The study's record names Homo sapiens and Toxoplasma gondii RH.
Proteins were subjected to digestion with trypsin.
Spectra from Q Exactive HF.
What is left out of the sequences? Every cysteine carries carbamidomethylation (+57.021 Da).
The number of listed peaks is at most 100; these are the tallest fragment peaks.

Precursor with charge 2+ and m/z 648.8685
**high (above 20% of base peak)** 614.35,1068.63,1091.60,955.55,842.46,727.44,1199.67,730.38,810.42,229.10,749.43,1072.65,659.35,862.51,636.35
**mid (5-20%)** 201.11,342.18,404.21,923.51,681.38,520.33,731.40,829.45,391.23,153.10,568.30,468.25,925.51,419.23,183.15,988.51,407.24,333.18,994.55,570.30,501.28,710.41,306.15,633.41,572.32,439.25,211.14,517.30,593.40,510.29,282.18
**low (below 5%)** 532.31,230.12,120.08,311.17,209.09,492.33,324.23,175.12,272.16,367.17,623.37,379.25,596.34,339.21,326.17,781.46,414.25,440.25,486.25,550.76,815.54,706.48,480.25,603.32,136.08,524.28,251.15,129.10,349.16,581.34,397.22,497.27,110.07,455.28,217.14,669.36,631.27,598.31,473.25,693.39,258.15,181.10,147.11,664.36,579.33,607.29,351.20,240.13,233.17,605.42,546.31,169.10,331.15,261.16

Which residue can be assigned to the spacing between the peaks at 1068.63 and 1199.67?
The spacing of 131.04 matches methionine (M), whose residue mass is 131.04.

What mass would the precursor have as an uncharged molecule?
Neutral mass = 2 × (m/z − 1.00728) = 1295.722 Da.

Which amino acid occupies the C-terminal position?
Lysine, K.

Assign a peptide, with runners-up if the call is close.
PMLLDLPLAGEK (99%)

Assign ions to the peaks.
147.11 [y1]; 333.18 [y3]; 404.21 [y4]; 517.30 [y5]; 614.35 [y6]; 727.44 [y7]; 842.46 [y8]; 955.55 [y9]; 1068.63 [y10]; 1199.67 [y11]; 229.10 [b2]; 342.18 [b3]; 570.30 [b5]; 129.10 [y1-H2O]; 258.15 [y2-H2O]; 596.34 [y6-H2O]; 710.41 [y7-NH3]; 201.11 [a2]; 183.15 [internal LP-CO]; 211.14 [internal LP]; 282.18 [internal PLA]; 324.23 [internal LPL]; 326.17 [internal DLP]; 339.21 [internal PLAG]; 439.25 [internal LDLP]; 468.25 [internal PLAGE]; 473.25 [internal MLLD]

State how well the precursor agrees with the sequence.
Compared with the calculated m/z (648.8652), the error amounts to +5.0 ppm.